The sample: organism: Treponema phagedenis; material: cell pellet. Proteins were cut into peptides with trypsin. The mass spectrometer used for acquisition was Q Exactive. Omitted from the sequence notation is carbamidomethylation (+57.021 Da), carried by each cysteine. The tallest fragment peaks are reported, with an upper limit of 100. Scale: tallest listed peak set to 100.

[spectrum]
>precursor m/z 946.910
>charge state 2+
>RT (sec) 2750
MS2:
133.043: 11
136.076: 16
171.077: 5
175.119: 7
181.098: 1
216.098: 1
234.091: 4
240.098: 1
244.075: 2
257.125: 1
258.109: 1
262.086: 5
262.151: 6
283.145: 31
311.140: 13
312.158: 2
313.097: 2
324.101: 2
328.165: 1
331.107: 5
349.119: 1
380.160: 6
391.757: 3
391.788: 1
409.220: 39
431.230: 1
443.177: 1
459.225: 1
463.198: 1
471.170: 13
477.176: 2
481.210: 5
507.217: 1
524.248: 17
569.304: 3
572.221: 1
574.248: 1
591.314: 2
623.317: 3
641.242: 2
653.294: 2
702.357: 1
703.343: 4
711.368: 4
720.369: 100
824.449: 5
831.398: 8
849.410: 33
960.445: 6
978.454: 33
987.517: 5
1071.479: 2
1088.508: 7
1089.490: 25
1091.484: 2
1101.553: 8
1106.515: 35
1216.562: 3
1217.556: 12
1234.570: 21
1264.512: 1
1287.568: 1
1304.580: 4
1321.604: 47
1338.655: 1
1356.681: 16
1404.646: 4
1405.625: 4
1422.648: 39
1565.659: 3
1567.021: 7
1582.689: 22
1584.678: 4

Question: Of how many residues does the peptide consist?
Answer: 15 amino acid residues.

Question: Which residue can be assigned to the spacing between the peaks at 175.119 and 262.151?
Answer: Between the peaks lies a gap of 87.032, matching serine (S), for which the residue mass is 87.032.

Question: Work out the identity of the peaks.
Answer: y1 +R = 175.119; y2 +S = 262.151; y3 +F = 409.220; y4 +D = 524.248; y5 +V = 623.317; y6 +P = 720.369; y7 +E = 849.410; y8 +E = 978.454; y9 +Q = 1106.515; y10 +Q = 1234.570; y11 +S = 1321.604; y12 +T = 1422.648; y13 +C = 1582.689; b2 +FY = 311.140; b3 +C = 471.170; b4 +T = 572.221; y4-NH3 = 507.217; y6-H2O = 702.357; y6-NH3 = 703.343; y7-H2O = 831.398; y8-H2O = 960.445; y9-H2O = 1088.508; y9-NH3 = 1089.490; y10-H2O = 1216.562; y10-NH3 = 1217.556; y11-NH3 = 1304.580; y12-H2O = 1404.646; y12-NH3 = 1405.625; y13-NH3 = 1565.659; b5-H2O = 641.242; a2 = 283.145; a3 = 443.177; int(SQ) = 216.098; int(CT-CO) = 234.091; int(QE-H2O) = 240.098; int(CT-H2O) = 244.075; int(QQ) = 257.125; int(QE) = 258.109; int(CT) = 262.086; int(PVD) = 312.158; int(YC) = 324.101; int(CTS-H2O) = 331.107; int(CTS) = 349.119; int(PVDF) = 459.225; int(CTSQ) = 477.176; Imm-C(cam) = 133.043; Imm-Y = 136.076

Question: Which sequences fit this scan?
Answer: FYCTSQQEEPVDFSR (99%)

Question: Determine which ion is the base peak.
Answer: m/z 720.369, ion y6, the last 6 residues (PVDFSR), charge 1+.